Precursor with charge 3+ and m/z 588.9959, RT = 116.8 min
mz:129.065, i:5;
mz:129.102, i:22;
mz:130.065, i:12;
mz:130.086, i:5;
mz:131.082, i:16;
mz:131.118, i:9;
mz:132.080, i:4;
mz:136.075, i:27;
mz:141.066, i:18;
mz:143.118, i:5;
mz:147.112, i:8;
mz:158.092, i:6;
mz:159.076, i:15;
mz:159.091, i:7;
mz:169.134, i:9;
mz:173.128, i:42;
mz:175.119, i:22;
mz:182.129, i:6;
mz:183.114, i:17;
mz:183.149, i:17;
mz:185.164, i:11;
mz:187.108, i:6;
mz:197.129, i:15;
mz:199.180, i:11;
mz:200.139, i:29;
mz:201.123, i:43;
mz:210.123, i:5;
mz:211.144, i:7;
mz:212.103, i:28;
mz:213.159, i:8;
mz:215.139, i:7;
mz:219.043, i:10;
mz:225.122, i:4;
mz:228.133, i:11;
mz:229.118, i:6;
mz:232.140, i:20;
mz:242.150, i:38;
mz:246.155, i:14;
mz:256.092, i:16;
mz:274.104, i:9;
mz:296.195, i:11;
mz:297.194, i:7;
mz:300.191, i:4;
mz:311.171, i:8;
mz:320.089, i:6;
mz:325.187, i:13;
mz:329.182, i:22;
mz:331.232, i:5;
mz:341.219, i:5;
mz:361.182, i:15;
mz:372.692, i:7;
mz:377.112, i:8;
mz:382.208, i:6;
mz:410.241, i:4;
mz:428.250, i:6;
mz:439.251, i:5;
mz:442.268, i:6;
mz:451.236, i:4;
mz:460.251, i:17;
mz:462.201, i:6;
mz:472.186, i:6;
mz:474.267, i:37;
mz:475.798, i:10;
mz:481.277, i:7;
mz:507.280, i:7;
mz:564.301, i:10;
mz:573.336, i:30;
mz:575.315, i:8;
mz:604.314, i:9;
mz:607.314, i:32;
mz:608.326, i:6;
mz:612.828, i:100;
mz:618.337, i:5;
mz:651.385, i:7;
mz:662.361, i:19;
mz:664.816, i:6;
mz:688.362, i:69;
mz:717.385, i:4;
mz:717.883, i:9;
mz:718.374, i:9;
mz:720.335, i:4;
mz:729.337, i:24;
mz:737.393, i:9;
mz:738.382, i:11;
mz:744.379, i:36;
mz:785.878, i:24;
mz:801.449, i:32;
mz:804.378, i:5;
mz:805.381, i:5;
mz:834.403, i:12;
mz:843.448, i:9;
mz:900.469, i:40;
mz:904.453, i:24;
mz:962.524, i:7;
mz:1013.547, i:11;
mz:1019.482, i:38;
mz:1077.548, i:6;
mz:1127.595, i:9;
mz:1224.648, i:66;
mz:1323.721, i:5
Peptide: ISIQVPNIGVHFSPTR
Reliability: 99%
Modifications: none; Molecular formula: C80H129N23O22; Matched intensity: 49%; Cleavages seen: 11 of 15; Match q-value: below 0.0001; Residues whose order the peaks leave open: I1-S2, I3-Q4, S13-T15
Explained peaks: 175.119 [y1] | 460.251 [y4] | 607.314 [y5] | 744.379 [y6] | 372.692 [y6++] | 843.448 [y7] | 900.469 [y8] | 1013.547 [y9] | 507.280 [y9++] | 1127.595 [y10] | 564.301 [y10++] | 1224.648 [y11] | 612.828 [y11++] | 1323.721 [y12] | 662.361 [y12++] | 201.123 [b2] | 442.268 [b4] | 158.092 [y1-NH3] | 604.314 [y11-NH3++] | 717.385 [y13-H2O++] | 717.883 [y13-NH3++] | 183.114 [b2-H2O] | 296.195 [b3-H2O] | 173.128 [a2] | 169.134 [internal VP-CO] | 197.129 [internal VP] | 200.139 [internal QV-CO] | 212.103 [internal PN] | 228.133 [internal QV] | 242.150 [internal IQ] | 311.171 [internal VPN] | 325.187 [internal QVP] | 329.182 [internal SIQ] | 341.219 [internal IQV] | 382.208 [internal PNIG] | 428.250 [internal SIQV] | 481.277 [internal PNIGV] | 618.337 [internal PNIGVH]

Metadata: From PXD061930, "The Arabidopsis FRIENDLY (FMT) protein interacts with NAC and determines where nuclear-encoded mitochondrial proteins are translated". The sample analysed here came from Arabidopsis thaliana. Protein cleavage by trypsin. The instrument in this experiment was Q Exactive Plus.